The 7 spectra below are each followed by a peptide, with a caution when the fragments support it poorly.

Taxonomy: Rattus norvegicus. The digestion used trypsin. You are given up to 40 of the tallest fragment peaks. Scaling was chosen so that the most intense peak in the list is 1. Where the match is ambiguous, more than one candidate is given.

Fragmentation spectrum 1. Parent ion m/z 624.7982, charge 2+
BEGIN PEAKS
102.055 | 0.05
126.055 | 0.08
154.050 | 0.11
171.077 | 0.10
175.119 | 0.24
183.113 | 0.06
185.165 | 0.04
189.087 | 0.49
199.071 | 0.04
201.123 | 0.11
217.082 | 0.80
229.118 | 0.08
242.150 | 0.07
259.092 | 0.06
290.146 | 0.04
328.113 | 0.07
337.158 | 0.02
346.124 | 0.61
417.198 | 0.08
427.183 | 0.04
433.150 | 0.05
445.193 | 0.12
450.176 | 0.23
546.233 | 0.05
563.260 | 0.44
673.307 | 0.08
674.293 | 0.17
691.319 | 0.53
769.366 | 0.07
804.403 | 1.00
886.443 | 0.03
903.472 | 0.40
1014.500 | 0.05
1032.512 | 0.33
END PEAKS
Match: SEEVLQLC[+57.0215]DR
Probability: 99%
Chemical formula: C50H85N15O20S; Protein match: Beta-glucuronidase (Gusb, P06760); Organism: Rattus norvegicus; Measured neutral mass: 1247.582 Da
Annotated peaks: immonium E at 102.055 | y1 at 175.119 | a2 at 189.087 | b2-H2O at 199.071 | EV-CO internal at 201.123 | b2 at 217.082 | EV internal at 229.118 | LQ internal at 242.150 | EE internal at 259.092 | y2 at 290.146 | b3-H2O at 328.113 | y5-H2O^2 at 337.158 | b3 at 346.124 | a4 at 417.198 | b4-H2O at 427.183 | y3-NH3 at 433.150 | b4 at 445.193 | y3 at 450.176 | y4-NH3 at 546.233 | y4 at 563.260 | y5-H2O at 673.307 | y5-NH3 at 674.293 | y5 at 691.319 | y6 at 804.403 | y7-NH3 at 886.443 | y7 at 903.472 | y8-H2O at 1014.500 | y8 at 1032.512

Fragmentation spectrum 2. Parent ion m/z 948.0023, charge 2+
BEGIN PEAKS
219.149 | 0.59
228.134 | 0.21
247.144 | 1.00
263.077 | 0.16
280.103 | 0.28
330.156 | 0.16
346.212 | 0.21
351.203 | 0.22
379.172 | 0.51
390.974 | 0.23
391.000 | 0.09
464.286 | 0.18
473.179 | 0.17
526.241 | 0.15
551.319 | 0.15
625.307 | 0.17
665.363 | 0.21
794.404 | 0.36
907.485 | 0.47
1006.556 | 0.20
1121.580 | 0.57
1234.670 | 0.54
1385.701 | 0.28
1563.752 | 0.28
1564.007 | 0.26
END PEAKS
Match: FFVQHIDVLENSLGFK with an M+2 precursor
Probability: 95%
Chemical formula: C90H133N21O24; Protein match: Major urinary protein 5 (Mup4l1, A0A096MIX6); Organism: Rattus norvegicus; Measured neutral mass: 1893.990 Da (M+2 peak)
Annotated peaks: y3 at 351.203 | y4 at 464.286 | y5 at 551.319 | y6 at 665.363 | y7 at 794.404 | y8 at 907.485 | y9 at 1006.556 | y10 at 1121.580 | y11 at 1234.670

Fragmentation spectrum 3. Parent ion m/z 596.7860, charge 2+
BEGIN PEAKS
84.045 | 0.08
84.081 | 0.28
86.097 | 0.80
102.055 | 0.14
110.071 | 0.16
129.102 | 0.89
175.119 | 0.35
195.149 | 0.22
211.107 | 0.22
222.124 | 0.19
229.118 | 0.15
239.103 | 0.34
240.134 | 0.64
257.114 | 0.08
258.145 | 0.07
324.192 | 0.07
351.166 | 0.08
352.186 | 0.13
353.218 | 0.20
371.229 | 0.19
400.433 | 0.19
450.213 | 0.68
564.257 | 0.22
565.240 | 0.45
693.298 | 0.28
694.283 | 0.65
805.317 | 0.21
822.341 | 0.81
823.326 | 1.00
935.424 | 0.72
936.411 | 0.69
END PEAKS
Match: EKIEENGSMR
Probability: 75%
Could also be: EKIEQN[+0.9840]GSMR (15%)
Measured neutral mass: 1191.557 Da
Annotated peaks, assuming the first: immonium E-H2O at 84.045 | immonium K-NH3 at 84.081 | immonium L/I at 86.097 | a1 at 102.055 | y1 at 175.119 | b2-H2O at 240.134 | b2 at 258.145 | b3-H2O at 353.218 | b3 at 371.229 | y4 at 450.213 | y5 at 564.257 | y6 at 693.298 | y7-NH3 at 805.317 | y7 at 822.341 | y8 at 935.424

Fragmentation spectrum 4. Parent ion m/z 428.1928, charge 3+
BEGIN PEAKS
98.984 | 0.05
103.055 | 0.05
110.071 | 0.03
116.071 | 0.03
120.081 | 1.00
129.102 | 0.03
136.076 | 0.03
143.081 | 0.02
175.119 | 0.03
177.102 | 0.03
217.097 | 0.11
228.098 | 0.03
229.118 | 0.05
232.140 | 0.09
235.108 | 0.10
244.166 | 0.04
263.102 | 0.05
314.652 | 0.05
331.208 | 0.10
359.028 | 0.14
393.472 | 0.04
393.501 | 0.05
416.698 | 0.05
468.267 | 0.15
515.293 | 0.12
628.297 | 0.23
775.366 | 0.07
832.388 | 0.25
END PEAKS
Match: FDSTGFC[+57.0215]HVGR
Probability: 99%
Chemical formula: C55H79N17O17S; Measured neutral mass: 1281.557 Da
Annotated peaks: immonium H at 110.071 | immonium F at 120.081 | y1 at 175.119 | y2 at 232.140 | a2 at 235.108 | b2 at 263.102 | y5^2 at 314.652 | y3 at 331.208 | y7^2 at 416.698 | y4 at 468.267 | y5 at 628.297 | y6 at 775.366 | y7 at 832.388

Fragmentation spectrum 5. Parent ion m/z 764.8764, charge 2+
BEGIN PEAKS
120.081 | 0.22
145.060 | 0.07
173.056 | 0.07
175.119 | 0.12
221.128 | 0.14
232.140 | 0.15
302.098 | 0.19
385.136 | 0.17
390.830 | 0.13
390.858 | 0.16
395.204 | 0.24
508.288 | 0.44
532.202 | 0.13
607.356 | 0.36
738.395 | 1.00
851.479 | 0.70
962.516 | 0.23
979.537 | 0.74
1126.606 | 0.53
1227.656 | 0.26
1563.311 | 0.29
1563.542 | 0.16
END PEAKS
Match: DGETFQLMVLYGR
Probability: 75%
Measured neutral mass: 1527.738 Da
Annotated peaks: immonium F at 120.081 | a2 at 145.060 | b2 at 173.056 | y1 at 175.119 | y2 at 232.140 | b3 at 302.098 | b4-H2O at 385.136 | y3 at 395.204 | y4 at 508.288 | b5-H2O at 532.202 | y5 at 607.356 | y6 at 738.395 | y7 at 851.479 | y8-NH3 at 962.516 | y8 at 979.537 | y9 at 1126.606 | y10 at 1227.656

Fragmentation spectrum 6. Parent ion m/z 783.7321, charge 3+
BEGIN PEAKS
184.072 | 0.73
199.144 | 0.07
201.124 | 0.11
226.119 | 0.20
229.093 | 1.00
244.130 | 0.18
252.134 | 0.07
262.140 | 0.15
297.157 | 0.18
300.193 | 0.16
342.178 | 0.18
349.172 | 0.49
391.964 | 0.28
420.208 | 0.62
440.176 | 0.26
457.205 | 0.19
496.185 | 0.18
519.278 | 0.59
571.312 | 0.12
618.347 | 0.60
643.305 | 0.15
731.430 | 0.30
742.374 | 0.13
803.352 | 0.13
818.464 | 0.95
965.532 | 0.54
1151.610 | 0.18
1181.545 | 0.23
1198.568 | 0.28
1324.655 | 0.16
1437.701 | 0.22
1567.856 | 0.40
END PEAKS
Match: [+57.0215]-GNLDVDKLNGDWFSIVVASDK
Probability: 70%
Measured neutral mass: 2348.174 Da
Annotated peaks: VV internal at 199.144 | SI internal at 201.124 | b2 at 229.093 | y2-H2O at 244.130 | y2 at 262.140 | SIV internal at 300.193 | b3 at 342.178 | y3 at 349.172 | y4 at 420.208 | b4-NH3 at 440.176 | b4 at 457.205 | y5 at 519.278 | y6 at 618.347 | y7 at 731.430 | y8 at 818.464 | y9 at 965.532 | y10 at 1151.610 | b11-NH3 at 1181.545 | b11 at 1198.568 | y13 at 1437.701

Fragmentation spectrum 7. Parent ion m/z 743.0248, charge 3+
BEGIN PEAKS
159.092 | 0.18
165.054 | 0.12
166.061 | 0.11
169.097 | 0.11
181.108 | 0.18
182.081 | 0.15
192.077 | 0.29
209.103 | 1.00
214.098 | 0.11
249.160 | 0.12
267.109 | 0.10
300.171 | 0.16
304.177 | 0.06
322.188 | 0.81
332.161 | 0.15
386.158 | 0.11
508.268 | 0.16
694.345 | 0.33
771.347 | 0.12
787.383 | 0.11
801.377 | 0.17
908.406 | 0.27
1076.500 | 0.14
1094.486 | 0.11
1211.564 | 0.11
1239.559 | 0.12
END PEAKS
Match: AHLWWPYLMHEHPAYLY
Probability: 90%
Chemical formula: C111H143N25O23S; Protein match: Beta-glucuronidase (Gusb, P06760); Organism: Rattus norvegicus; Measured neutral mass: 2226.053 Da
Annotated peaks: immonium W at 159.092 | PA internal at 169.097 | a2 at 181.108 | y1 at 182.081 | b2 at 209.103 | HE internal at 267.109 | LW internal at 300.171 | b3-H2O at 304.177 | b3 at 322.188 | PAY internal at 332.161 | b4 at 508.268 | b5 at 694.345 | PYLMHE internal at 771.347 | b12^2 at 801.377